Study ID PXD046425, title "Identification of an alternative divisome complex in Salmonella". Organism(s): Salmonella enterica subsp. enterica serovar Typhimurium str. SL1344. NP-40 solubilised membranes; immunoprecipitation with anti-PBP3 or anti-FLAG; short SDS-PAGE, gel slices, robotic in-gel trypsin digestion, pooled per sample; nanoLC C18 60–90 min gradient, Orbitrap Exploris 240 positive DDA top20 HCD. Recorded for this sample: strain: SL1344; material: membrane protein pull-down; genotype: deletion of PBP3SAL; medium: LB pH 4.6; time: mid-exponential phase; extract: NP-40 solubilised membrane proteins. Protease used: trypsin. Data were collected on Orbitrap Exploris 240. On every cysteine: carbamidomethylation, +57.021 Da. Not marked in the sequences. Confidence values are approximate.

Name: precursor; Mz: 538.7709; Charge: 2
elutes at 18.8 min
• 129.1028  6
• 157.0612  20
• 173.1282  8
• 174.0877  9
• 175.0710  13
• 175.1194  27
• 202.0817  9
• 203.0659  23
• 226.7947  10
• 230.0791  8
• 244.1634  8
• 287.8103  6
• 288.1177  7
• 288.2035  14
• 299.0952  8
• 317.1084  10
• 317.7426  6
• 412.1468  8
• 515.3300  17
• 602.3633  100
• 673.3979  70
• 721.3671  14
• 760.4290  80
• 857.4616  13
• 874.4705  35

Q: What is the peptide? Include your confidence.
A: {"SDNSASNLLR": 0.99}

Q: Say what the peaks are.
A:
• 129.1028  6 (?)
• 157.0612  20 (?)
• 173.1282  8 (?)
• 174.0877  9 (internal NS-CO)
• 175.0710  13 (a2)
• 175.1194  27 (y1)
• 202.0817  9 (internal NS)
• 203.0659  23 (b2)
• 226.7947  10 (?)
• 230.0791  8 (internal DN)
• 244.1634  8 (?)
• 287.8103  6 (?)
• 288.1177  7 (?)
• 288.2035  14 (y2)
• 299.0952  8 (b3-H2O)
• 317.1084  10 (b3)
• 317.7426  6 (?)
• 412.1468  8 (?)
• 515.3300  17 (y4)
• 602.3633  100 (y5)
• 673.3979  70 (y6)
• 721.3671  14 (?)
• 760.4290  80 (y7)
• 857.4616  13 (?)
• 874.4705  35 (y8)